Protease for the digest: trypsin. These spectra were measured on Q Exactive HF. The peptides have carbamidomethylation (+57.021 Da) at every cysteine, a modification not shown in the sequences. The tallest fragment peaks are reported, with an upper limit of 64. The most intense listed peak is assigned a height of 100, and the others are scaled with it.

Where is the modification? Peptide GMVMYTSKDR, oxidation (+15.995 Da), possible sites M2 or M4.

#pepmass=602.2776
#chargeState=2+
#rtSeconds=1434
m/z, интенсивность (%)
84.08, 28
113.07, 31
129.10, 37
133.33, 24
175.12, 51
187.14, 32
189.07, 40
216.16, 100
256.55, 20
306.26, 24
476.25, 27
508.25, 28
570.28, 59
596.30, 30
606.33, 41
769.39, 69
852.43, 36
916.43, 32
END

The modification must be on M4, not on M2, to fit b2+ at 189.07, y8++ at 508.25 and y7+ at 916.43. The position is M4, as in GMVM[Oxidation]YTSKDR.

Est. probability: 0.99
Ions assigned:
769.39: y6+
570.28: precursor-CH4SO++
175.12: y1+
606.33: y5+
189.07: b2+
852.43: y7-CH4SO+
916.43: y7+
508.25: y8++
84.08: imm(K-NH3)
476.25: y8-CH4SO++